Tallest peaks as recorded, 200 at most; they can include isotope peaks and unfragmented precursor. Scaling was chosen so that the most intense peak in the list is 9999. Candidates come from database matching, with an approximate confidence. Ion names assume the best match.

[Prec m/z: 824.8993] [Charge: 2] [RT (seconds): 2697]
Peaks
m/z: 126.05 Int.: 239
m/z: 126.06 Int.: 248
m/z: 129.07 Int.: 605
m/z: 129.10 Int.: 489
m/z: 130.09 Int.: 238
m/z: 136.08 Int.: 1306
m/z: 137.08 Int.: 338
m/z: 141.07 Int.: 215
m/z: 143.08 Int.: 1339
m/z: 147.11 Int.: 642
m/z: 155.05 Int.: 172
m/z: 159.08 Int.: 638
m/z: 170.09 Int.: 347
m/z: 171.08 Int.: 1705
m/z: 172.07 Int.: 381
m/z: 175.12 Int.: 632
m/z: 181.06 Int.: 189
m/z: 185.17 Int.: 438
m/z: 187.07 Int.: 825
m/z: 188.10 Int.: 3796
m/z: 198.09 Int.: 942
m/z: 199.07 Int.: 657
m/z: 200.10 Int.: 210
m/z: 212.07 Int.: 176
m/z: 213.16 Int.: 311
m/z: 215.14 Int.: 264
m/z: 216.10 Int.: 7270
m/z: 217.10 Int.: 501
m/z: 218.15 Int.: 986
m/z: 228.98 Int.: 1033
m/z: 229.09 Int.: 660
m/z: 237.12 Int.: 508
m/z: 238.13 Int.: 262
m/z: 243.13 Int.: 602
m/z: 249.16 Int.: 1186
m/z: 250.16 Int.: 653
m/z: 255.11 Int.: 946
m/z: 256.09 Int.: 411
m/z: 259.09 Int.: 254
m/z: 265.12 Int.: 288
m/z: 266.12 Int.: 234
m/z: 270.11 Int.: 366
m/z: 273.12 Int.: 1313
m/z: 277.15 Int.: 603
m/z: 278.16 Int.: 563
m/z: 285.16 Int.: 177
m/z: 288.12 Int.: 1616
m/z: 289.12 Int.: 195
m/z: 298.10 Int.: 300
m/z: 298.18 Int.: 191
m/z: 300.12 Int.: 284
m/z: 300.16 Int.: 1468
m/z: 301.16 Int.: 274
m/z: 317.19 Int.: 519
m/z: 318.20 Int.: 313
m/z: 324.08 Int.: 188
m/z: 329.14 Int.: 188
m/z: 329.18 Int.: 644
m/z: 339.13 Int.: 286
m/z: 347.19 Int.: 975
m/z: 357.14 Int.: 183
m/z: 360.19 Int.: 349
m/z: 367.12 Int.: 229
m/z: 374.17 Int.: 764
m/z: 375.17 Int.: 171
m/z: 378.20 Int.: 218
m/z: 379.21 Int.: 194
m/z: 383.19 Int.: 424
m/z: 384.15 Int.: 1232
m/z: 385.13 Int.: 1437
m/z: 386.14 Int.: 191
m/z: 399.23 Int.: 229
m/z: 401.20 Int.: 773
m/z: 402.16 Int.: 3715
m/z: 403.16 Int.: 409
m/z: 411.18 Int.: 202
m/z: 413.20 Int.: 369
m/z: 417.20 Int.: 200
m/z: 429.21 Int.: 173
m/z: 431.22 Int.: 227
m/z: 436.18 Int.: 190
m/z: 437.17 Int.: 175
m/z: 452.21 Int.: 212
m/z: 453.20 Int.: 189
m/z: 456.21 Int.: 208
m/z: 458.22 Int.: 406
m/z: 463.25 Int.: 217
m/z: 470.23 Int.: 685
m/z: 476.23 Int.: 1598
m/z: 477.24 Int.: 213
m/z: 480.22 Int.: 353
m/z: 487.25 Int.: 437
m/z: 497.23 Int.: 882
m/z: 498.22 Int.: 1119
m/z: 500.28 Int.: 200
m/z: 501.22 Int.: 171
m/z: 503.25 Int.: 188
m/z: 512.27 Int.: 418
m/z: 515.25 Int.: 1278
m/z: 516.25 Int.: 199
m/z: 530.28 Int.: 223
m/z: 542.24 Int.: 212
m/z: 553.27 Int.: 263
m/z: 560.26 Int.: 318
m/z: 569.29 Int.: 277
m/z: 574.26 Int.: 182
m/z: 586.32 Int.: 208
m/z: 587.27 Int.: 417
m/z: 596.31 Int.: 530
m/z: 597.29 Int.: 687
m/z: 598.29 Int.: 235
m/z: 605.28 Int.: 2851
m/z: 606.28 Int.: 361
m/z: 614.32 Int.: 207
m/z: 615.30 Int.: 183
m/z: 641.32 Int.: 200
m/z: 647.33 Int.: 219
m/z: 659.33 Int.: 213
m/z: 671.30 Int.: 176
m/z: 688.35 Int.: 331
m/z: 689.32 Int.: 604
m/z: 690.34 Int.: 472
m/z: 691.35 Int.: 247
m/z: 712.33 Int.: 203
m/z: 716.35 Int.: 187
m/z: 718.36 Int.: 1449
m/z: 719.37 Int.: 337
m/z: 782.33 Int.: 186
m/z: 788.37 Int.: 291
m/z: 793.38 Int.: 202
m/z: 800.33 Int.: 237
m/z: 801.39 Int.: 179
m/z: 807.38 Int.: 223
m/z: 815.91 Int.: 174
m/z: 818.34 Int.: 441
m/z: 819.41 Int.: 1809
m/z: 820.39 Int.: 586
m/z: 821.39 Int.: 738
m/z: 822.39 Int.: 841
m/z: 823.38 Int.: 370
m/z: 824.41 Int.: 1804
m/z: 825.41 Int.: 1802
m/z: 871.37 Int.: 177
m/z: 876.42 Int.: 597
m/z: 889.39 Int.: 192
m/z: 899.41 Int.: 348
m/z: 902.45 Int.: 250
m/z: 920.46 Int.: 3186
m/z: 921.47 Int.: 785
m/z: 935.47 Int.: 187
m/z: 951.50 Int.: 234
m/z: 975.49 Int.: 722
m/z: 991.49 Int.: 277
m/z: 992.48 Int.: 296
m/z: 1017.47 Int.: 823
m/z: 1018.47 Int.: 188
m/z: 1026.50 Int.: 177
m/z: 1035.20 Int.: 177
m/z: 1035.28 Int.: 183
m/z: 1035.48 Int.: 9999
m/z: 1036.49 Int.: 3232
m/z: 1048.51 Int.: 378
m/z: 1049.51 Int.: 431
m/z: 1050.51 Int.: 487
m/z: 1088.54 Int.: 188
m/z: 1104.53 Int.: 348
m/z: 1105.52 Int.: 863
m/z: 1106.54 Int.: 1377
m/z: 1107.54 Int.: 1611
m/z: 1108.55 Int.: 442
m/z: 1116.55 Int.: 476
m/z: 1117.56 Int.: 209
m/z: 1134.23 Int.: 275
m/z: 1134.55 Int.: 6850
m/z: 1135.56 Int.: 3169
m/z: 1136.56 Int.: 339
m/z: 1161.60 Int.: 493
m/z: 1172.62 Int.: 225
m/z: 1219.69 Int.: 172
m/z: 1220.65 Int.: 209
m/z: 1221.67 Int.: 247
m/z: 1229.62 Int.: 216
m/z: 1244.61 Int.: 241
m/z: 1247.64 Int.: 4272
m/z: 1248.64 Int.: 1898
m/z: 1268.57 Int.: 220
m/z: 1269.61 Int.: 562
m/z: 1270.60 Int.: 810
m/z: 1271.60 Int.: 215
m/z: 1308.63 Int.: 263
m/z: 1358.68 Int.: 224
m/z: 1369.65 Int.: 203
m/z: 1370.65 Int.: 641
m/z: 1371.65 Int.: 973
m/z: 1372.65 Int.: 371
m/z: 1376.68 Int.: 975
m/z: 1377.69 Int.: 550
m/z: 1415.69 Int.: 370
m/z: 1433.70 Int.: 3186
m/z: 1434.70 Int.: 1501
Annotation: y9 (1035.48) | b2 (216.10) | y10 (1134.55) | y11 (1247.64) | a2 (188.10) | b4 (402.16) | y9 iso1 (1036.49) | y8 (920.46) | y13 (1433.70) | y10 iso1 (1135.56) | y5 (605.28) | y11 iso1 (1248.64) | y7 (819.41) | TGE internal (288.12) | y4 (476.23) | y13 iso1 (1434.70) | GEL internal (300.16) | y6 (718.36) | b4-NH3 (385.13) | b3 (273.12) | b5 (515.25) | b4-H2O (384.15) | b5-NH3 (498.22) | y2 (218.15) | y12 (1376.68) | y3 (347.19) | b3-H2O (255.11) | b2-H2O (198.09) | b5-H2O (497.23) | GE internal (187.07) | y9-H2O (1017.47) | y7-H2O²⁺ (401.20) | a4 (374.17) | b6-NH3 (597.29) | b2-NH3 (199.07) | y3-H2O (329.18) | y1 (147.11) | TG internal (159.08) | EL internal (243.13) | y12 iso1 (1377.69) | b6-H2O (596.31) | b2 iso1 (217.10) | y1-H2O (129.10) | y10-H2O (1116.55) | LV-CO internal (185.17) | a5 (487.25) | y5-H2O (587.27) | b3-NH3 (256.09) | b4 iso1 (403.16) | y4-H2O (458.22) | y13-H2O (1415.69) | TGE-H2O internal (270.11) | y5 iso1 (606.28) | y10 iso2 (1136.56) | y6 iso1 (719.37) | LV internal (213.16) | GEL internal iso1 (301.16) | TI internal (215.14) | EE internal (259.09) | y8-H2O (902.45) | y1-NH3 (130.09) | b6-NH3 iso1 (598.29) | DTTI internal (431.22) | y12-H2O (1358.68) | y11-H2O (1229.62) | TG-H2O internal (141.07) | y4 iso1 (477.24) | y10-H2O iso1 (1117.56) | a6 (586.32) | b6 (614.32) | b5 iso1 (516.25) | TGE internal iso1 (289.12) | y9-H2O iso1 (1018.47) | y7-H2O (801.39) | a4 iso1 (375.17)
What it could be:
* NTGELVDTTIEEEAK (prob. 99%)
PTMs: none | Precursor mass error: +0.1 ppm | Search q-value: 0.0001 | Order not shown by the fragments: N1-T2

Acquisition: Sample details: organism: Metallosphaera javensis; material: whole cells; treatment: none (host monoculture). The proteins were cleaved with trypsin. How were the spectra acquired? On Orbitrap Exploris 480, using HCD.